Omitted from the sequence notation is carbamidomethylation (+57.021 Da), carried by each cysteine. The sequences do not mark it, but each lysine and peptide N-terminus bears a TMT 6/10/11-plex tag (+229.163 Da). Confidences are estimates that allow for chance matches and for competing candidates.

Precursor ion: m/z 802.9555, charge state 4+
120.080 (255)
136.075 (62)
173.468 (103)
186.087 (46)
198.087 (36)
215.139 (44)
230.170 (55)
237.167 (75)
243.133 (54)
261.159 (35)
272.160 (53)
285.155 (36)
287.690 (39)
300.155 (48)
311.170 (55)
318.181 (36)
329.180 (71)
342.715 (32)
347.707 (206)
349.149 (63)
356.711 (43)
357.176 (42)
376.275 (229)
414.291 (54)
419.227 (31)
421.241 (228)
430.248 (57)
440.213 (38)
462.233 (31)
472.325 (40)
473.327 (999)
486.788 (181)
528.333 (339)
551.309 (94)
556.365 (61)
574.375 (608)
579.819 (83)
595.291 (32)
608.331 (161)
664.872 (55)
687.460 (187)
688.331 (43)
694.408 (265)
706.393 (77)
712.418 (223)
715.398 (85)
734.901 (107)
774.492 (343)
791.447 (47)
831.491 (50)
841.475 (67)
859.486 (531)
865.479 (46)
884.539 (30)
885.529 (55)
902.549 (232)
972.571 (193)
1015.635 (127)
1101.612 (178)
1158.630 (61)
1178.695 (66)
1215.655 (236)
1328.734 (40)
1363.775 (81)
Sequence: ALNPSFLEGGLTGIFVGQYLQSITPK [0.99]
PTMs: only the fixed ones
Calculated monoisotopic mass: 3207.7949 Da
Precursor error: -0.6 ppm
Protein match: Translocase of outer membrane 40 kDa subunit (CTHT_0028620, G0S7S2)
Residues: 163-188
Protein's organism: Chaetomium thermophilum
Peak annotations: 473.327 y2 | 574.375 y3 | 859.486 b6 | 774.492 y5 | 528.333 b3 | 694.408 b5-H2O | 120.080 F immonium | 1215.655 b10 | 902.549 y6 | 376.275 y1 | 712.418 b5 | 972.571 b7 | 687.460 y4 | 1101.612 b8 | 1015.635 y7 | 1363.775 y10 | 237.167 y2++ | 329.180 internal LQS | 841.475 b6-H2O | 1178.695 y8 | 349.149 internal GQY | 136.075 Y immonium | 1158.630 b9 | 556.365 y3-H2O | 311.170 internal LQS-H2O | 230.170 tag ion | 885.529 y6-NH3 | 243.133 internal LE | 414.291 b2 | 272.160 internal GLT | 831.491 a6 | 300.155 internal LEG | 186.087 internal GQ | 215.139 internal LT | 357.176 internal LEGG | 1328.734 b11 | 287.690 y3++ | 285.155 internal VGQ | 318.181 internal GIF | 261.159 internal FL | 419.227 internal TGIF | 462.233 internal GQYL | 884.539 y6-H2O

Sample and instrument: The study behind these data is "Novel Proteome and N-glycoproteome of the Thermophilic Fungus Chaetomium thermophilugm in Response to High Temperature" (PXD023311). The analysed material came from Thermochaetoides thermophila. Experimental condition: strain: CGMCC 3.17990; material: mycelium; medium: CCM medium; time: 3 days growth; temperature: 30, 50 and 55 °C mixed in one TMT set; fraction: 15. The sample was digested using trypsin. The instrument in this experiment was Q Exactive Plus; ions were fragmented by HCD.